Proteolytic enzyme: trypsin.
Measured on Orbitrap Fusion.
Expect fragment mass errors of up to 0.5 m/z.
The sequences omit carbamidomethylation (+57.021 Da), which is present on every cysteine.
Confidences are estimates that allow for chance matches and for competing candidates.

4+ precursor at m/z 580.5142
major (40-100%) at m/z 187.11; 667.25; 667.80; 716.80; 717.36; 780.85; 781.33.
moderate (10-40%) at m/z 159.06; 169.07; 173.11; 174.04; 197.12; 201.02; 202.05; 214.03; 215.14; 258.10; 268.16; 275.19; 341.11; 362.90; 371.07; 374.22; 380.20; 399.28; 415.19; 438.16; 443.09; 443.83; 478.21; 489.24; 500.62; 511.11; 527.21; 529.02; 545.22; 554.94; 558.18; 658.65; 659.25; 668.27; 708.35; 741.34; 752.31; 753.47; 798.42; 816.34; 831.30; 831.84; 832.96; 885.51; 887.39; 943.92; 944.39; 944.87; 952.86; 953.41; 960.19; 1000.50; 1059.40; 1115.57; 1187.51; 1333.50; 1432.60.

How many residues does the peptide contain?
22 residues long.

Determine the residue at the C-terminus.
Residue: lysine (K).

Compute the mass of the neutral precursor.
Evaluating 4 × (m/z − 1.00728) gives 2318.028 Da.

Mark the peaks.
y2 (275.19); y3 (374.22); y4 (489.24); y6 (741.34); y8 (885.51); y9 (1000.50); y10 (1115.57); y11 (1333.50); y11^2 (667.25); y12 (1432.60); y12^2 (716.80); y13^2 (752.31); y14^2 (781.33); y15^2 (831.30); y15^3 (554.94); y18^2 (952.86); b2 (215.14); b4 (415.19); b9 (816.34); b10 (887.39); b2-H2O (197.12); b3-H2O (268.16); b9-H2O (798.42); a2 (187.11); a3 or y2-NH3 (258.10)

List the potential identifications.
{"LTAEGGETGAVW(diox)DDGSHDDVKK": "90%"}

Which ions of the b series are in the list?
b2, b4, b9 and b10.

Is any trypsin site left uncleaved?
The number of missed sites is 1: after K21.

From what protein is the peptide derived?
Jacalin-related lectin 34 (JAL34, O04310), residues 409 to 430.